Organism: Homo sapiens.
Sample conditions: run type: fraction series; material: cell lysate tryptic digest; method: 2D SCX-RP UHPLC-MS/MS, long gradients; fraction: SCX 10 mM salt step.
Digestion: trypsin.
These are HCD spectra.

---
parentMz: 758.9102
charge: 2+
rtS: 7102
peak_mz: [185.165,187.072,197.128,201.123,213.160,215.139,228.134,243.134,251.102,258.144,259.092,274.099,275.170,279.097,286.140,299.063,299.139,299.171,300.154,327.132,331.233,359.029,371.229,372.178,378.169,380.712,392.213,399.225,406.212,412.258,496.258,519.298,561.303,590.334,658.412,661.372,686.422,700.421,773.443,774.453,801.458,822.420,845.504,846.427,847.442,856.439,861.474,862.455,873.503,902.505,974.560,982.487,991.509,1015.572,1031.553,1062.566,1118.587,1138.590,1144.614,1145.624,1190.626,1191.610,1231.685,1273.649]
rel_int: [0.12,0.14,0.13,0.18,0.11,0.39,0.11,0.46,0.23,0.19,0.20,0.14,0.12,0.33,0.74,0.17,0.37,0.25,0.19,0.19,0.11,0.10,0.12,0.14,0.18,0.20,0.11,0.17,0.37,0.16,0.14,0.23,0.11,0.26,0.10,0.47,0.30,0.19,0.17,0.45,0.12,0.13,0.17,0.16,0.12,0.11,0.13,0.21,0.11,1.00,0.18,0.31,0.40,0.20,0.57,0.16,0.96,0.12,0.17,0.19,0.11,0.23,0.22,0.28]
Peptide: VGQ[Deamidated]LSEGAIAAIMQK [firm, 99%]
Calculated mass: 1515.7967 Da
Share of listed intensity explained: 42%
Bonds covered: 11 of 14
Precursor neutral mass: 1515.806 Da
Interpreted peaks: 275.170 y2 | 406.212 y3 | 519.298 y4 | 590.334 y5 | 661.372 y6 | 774.453 y7 | 845.504 y8 | 902.505 y9 | 1031.553 y10 | 1118.587 y11 | 1231.685 y12 | 286.140 b3 | 399.225 b4 | 856.439 b9 | 258.144 a3 | 371.229 a4 | 300.154 internal GQ[Deamidated]L